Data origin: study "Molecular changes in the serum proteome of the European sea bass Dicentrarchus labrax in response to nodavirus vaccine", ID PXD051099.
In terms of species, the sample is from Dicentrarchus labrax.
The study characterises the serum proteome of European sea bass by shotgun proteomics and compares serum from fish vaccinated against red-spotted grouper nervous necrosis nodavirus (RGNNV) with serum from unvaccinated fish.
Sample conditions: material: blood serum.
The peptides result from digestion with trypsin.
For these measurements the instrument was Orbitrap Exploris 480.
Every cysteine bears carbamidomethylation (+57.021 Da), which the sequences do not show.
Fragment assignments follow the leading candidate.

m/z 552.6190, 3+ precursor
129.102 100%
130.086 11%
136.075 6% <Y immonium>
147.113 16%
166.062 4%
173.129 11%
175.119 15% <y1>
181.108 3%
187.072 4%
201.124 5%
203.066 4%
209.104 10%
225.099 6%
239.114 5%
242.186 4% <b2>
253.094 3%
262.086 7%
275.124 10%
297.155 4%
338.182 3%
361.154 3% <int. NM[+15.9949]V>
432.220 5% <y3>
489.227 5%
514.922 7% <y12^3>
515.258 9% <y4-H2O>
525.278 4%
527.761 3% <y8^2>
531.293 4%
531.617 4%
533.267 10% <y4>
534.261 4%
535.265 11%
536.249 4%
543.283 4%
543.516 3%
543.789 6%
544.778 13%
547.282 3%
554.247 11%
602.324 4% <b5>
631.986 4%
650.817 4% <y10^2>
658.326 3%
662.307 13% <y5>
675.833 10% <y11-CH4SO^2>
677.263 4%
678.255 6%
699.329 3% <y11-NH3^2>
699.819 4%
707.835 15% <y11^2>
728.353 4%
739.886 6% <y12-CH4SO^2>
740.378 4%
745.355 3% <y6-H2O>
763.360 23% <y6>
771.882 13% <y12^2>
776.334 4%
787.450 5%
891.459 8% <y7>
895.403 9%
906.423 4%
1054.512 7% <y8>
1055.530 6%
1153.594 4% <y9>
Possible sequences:
1. IKNM[+15.9949]VYKTETQER [confident, 99%]
Modifications: oxidation on M4 | Molecular formula: C70H118N20O24S | Monoisotopic mass: 1654.8349 Da | Error: +0.2 ppm | Share of listed intensity explained: 34% | Bonds covered: 11 of 12 | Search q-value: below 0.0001 | Protein match: C3/C5 convertase (LOC127363596, A0A8C4EH92) | Taxon: Dicentrarchus labrax | Order not fixed by the main ion series: Q11-E12